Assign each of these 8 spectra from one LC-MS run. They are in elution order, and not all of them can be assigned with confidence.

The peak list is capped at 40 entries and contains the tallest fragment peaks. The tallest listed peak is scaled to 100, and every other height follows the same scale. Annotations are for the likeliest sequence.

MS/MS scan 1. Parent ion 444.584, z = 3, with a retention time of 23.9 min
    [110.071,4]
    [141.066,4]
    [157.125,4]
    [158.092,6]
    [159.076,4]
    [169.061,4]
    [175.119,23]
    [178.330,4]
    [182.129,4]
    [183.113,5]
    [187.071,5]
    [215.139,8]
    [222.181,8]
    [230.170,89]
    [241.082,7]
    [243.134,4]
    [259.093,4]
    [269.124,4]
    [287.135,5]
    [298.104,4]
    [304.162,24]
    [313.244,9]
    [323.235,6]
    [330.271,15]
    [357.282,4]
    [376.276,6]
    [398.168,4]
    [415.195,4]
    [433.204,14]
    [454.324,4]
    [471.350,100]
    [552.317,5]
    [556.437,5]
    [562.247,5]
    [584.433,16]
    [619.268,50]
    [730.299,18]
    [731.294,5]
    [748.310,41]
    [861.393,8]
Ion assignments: y1+ +R (175.119), y2+ +E (304.162), y3+ +E (433.204), y4+ +E (562.247), y5+ +G (619.268), y6+ +E (748.310), y7+ +L (861.393), b2+ +K[TMT6plex]L (471.350), b3+ +L (584.433), y1-NH3+ (158.092), y2-NH3+ (287.135), y3-H2O+ (415.195), y6-H2O+ (730.299), b2-NH3+ (454.324), a1+ (330.271), a3+ (556.437), EG-CO internal (159.076), EG-H2O internal (169.061), EG internal (187.071), LE-CO internal (215.139), EE-H2O internal (241.082), LE internal (243.134), EE internal (259.093), cleaved tag (230.170)
Peptide candidates:
1) K[TMT6plex]LLEGEEER 0.90
2) [TMT6plex]-KLLEGEEER 0.05
The site of the modification is ambiguous.
Modifications: a TMT 6/10/11-plex tag on K1
Chemical formula: C54[13C]4H99N14[15N]O20
Monoisotopic mass: 1330.7295 Da
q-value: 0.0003

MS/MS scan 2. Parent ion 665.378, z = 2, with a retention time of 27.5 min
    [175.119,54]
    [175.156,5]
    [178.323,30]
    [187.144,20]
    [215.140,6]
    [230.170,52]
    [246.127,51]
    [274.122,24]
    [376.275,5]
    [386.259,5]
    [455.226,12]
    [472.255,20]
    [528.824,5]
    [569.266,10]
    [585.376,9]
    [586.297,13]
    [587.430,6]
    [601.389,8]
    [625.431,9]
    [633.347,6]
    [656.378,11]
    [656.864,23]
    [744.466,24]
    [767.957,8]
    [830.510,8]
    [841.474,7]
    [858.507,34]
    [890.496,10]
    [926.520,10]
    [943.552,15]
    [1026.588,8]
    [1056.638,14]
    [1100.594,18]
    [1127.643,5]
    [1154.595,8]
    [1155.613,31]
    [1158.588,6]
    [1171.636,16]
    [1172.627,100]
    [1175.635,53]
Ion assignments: y1+ +R (175.119), y4+ +PAE (472.255), y5+ +N (586.297), y6+ +K[TMT6plex] (943.552), y7+ +I (1056.638), y7++ (528.824), b2+ +C[Carbamidomethyl]L (274.122), b4+ +IK[TMT6plex] (744.466), b5+ +N (858.507), b7+ +PA (1026.588), y4-NH3+ (455.226), y5-NH3+ (569.266), y6-NH3+ (926.520), b5-NH3+ (841.474), a2+ (246.127), a5+ (830.510), p-H2O++ (656.378), p-NH3++ (656.864), cleaved tag (230.170)
Peptide candidates:
1) C[Carbamidomethyl]LIK[TMT6plex]NPAER 0.99
Modifications: carbamidomethylation on C1 and a TMT 6/10/11-plex tag on K4
Chemical formula: C54[13C]4H101N16[15N]O16S
Monoisotopic mass: 1328.7437 Da
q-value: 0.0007

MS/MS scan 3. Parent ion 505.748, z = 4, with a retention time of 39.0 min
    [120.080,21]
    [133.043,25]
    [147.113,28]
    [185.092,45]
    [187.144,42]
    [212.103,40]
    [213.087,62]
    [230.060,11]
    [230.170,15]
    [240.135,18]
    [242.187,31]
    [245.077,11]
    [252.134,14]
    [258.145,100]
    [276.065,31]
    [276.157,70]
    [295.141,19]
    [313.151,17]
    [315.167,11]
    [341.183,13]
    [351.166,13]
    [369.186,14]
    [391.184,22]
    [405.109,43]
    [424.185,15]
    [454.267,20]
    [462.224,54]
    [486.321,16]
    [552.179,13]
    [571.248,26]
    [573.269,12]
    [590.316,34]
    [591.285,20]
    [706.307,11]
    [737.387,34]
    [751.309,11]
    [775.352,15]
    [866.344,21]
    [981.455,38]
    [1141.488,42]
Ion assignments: none made
Peptide candidates: no confident match

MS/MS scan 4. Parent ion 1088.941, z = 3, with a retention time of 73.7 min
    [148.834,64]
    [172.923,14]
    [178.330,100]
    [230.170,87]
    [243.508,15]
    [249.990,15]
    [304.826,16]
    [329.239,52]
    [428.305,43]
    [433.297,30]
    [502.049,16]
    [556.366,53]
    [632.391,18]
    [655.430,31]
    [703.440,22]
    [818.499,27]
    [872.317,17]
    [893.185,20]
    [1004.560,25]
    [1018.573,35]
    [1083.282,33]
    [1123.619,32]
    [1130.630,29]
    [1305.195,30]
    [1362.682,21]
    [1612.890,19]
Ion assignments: y2+ +GK[TMT6plex] (433.297), y4+ +QA (632.391), y8+ (1018.573), y17++ (1130.630), y20++ +YAD (1305.195), b1+ +[TMT6plex]-V (329.239), b2+ +V (428.305), b3+ +Q (556.366), b4+ +V (655.430), b5+ +Y (818.499), b7+ +AD (1004.560), b16++ (1123.619), cleaved tag (230.170)
Peptide candidates:
1) [TMT6plex]-VVQVYADTQEINLK[TMT6plex]ADSEVAQAGK[TMT6plex] with an M+1 precursor 0.90
Modifications: a TMT 6/10/11-plex tag on the N-terminus, a TMT 6/10/11-plex tag on K14 and a TMT 6/10/11-plex tag on K24
Chemical formula: C135[13C]12H242N33[15N]3O46
Monoisotopic mass: 3262.8018 Da
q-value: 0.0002

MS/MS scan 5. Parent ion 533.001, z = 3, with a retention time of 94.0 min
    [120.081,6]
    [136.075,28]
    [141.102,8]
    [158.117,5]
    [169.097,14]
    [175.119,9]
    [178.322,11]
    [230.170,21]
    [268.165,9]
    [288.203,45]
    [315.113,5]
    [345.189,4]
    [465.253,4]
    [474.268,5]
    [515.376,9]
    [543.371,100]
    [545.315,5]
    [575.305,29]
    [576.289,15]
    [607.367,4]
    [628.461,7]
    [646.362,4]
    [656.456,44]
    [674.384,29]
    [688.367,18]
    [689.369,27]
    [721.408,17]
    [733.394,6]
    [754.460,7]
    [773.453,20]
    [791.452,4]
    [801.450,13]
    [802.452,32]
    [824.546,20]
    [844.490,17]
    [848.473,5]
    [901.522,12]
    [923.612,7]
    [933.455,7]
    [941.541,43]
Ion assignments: y1+ +R (175.119), y2+ +L (288.203), y4+ +AD (474.268), y6+ +VT (674.384), y7+ +V (773.453), y8+ +A (844.490), y9+ +P (941.541), b2+ +[TMT6plex]-LK[Lactyl] (543.371), b3+ +L (656.456), b5+ +PA (824.546), b6+ +V (923.612), a2+ (515.376), a3+ (628.461), PA-CO internal (141.102), PA internal (169.097), PAV internal (268.165), cleaved tag (230.170)
Peptide candidates:
1) [TMT6plex]-LK[Lactyl]LPAVVTADLR 0.75

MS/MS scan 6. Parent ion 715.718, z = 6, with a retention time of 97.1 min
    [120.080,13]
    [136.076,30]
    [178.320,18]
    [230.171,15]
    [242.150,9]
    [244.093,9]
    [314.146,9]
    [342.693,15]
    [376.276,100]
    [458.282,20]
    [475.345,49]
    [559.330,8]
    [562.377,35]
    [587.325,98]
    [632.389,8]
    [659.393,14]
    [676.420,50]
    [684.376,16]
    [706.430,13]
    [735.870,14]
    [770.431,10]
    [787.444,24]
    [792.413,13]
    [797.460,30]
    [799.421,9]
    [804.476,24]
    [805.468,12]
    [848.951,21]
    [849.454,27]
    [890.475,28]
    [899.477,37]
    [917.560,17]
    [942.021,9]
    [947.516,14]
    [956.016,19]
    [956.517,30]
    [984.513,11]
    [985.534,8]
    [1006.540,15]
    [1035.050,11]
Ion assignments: y1+ +K[TMT6plex] (376.276), y2+ +V (475.345), y3+ +S (562.377), y4+ +N (676.420), y5+ +Q (804.476), y6+ +L (917.560), b2+ +[TMT6plex]-ID (458.282), b3+ +E (587.325), b4+ +P (684.376), b5+ +L (797.460), b11++ (735.870), b12++ +I (792.413), b13++ +I (848.951), b14++ +T (899.477), b15++ +I (956.016), b16++ +T (1006.540), b17++ +G (1035.050), y4-NH3+ (659.393), y5-NH3+ (787.444), b14-H2O++ (890.475), a3+ (559.330), QI internal (242.150), QD internal (244.093), QNA internal (314.146), immonium Y (136.076), cleaved tag (230.171), b13++ isotope (849.454), b15++ isotope (956.517)
Peptide candidates:
1) [TMT6plex]-IDEPLEGSEDRIITITGTQDQIQNAQYLLQNSVK[TMT6plex] with an M+1 precursor 0.95
Modifications: a TMT 6/10/11-plex tag on the N-terminus and a TMT 6/10/11-plex tag on K34
Chemical formula: C180[13C]8H309N47[15N]2O64
Monoisotopic mass: 4287.2640 Da
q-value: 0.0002

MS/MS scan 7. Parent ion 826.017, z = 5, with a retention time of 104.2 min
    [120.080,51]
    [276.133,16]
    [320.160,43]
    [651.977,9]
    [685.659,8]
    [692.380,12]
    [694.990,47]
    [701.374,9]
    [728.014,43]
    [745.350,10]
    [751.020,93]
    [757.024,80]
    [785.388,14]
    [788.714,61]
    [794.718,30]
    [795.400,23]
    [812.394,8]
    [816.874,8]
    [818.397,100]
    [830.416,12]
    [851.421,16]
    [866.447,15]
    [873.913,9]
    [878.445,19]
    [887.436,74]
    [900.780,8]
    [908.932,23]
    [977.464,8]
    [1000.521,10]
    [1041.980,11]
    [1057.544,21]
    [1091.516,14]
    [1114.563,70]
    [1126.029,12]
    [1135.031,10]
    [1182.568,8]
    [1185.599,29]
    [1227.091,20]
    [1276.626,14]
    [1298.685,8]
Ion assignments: y3+ +PGF (320.160), y6+ +RPQ (701.374), y7+ +E (830.416), y8+ +G (887.436), y9+ +I (1000.521), y10+ +G (1057.544), y11+ +G (1114.563), y12+ +A (1185.599), y13+ +L (1298.685), b4+ (692.380), b6+ +AD (878.445), b13++ (816.874), b15++ +LA (908.932), b16++ +H (977.464), b16+++ (651.977), b17++ +E (1041.980), b17+++ (694.990), b18++ +V (1091.516), b18+++ (728.014), b19++ +S (1135.031), b19+++ (757.024), b20+++ +L (794.718), b21++ +A (1227.091), b21+++ (818.397), b22++ +V (1276.626), b22+++ (851.421), b19-H2O++ (1126.029), b20-H2O++ (1182.568), FQ internal (276.133), immonium F (120.080)
Peptide candidates:
1) [TMT6plex]-VYAEADSQESADHLAHEVSLAVFQLAGGIGERPQPGF with an M+1 precursor 0.99
Modifications: a TMT 6/10/11-plex tag on the N-terminus
Chemical formula: C180[13C]4H279N48[15N]O59
Monoisotopic mass: 4124.0442 Da
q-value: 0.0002

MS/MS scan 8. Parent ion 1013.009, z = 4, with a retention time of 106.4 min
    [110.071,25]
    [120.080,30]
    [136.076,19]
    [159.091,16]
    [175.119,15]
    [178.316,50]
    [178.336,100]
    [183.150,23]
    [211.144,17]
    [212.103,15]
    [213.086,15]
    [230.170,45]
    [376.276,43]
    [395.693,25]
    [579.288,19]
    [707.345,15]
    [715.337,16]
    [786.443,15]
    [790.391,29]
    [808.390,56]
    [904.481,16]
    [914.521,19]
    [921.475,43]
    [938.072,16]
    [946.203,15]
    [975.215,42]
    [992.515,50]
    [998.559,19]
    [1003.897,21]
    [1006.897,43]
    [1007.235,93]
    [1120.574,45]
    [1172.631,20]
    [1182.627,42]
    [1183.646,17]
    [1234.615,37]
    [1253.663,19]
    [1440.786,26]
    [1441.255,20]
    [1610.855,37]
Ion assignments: y1+ +R (175.119), y6+ (786.443), y10+ (1182.627), y11+ +A (1253.663), y14+ +PLF (1610.855), b3+ +[TMT6plex]-SMM (579.288), b4+ +Q (707.345), b5+ +T (808.390), b6+ +L (921.475), b7+ +A (992.515), b8+ +Q (1120.574), b9+ +N (1234.615), b5-H2O+ (790.391), immonium F (120.080), cleaved tag (230.170)
Peptide candidates:
1) [TMT6plex]-SMMQTLAQNPDFAAQMMVNVPLFAGNPQLQEQLR with an M+1 precursor 0.90
Modifications: a TMT 6/10/11-plex tag on the N-terminus
Chemical formula: C173[13C]4H284N47[15N]O52S4
Monoisotopic mass: 4047.0042 Da
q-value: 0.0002

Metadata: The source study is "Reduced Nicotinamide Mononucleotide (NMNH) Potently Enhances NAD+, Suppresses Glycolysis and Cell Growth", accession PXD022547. Taxon: Homo sapiens. Proteins extracted in 8 M urea, reduced, alkylated, trypsin digested 14 h, TMT sixplex labelled, pooled, desalted, HPLC fractionated; nano-LC-MS/MS on Orbitrap Fusion Lumos in data-dependent acquisition. Conditions of this sample: material: cultured cells. The protease here was trypsin. Run on Orbitrap Fusion Lumos, fragmented with HCD.